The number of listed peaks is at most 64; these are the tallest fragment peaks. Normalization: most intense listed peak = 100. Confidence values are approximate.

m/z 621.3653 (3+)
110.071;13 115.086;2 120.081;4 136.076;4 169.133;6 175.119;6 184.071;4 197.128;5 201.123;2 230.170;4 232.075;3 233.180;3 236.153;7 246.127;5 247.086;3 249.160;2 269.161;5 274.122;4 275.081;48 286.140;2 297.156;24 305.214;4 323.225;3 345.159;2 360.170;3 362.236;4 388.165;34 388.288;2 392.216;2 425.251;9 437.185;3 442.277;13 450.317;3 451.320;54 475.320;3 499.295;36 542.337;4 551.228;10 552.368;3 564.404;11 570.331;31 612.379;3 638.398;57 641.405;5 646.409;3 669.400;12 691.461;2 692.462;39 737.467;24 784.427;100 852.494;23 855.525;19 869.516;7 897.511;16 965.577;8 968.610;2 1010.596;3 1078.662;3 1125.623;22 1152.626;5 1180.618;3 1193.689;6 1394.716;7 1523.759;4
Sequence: [TMTpro]-GHAVN[Deamidated]LLDVPVPVAR
Confidence in the match: near certain
Mods: a TMTpro tag on the N-terminus and deamidation on N5
Elemental formula: C78[13C]7H141N21[15N]2O23
Error: -0.3 ppm
Protein match: Dynamin-1-like protein (Dnm1l, O35303)
Stretches of unproven order: P10-V11, P12-A14
Peaks accounted for: 110.071 immonium H | 169.133 int VP-CO | 175.119 y1 | 197.128 int VP | 286.140 int AVN[Deamidated] | 305.214 cleaved tag | 362.236 b1 | 425.251 y4-NH3 | 442.277 y4 | 499.295 b2 | 542.337 a3 | 570.331 b3 | 638.398 y6 | 641.405 a4 | 669.400 b4 | 737.467 y7 | 784.427 b5 | 852.494 y8 | 869.516 a6 | 897.511 b6 | 965.577 y9 | 1010.596 b7 | 1078.662 y10 | 1125.623 b8 | 1193.689 y11

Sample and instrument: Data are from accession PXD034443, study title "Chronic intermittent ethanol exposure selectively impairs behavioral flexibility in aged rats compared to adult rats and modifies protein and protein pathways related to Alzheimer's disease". Sample from Rattus norvegicus. Conditions of this sample: material: hippocampus; time: aged (70 weeks old at start); tmt mix: ethanol gavage and water gavage rats; fraction: 2. The enzyme used for digestion was trypsin. Acquisition was done on Q Exactive HF.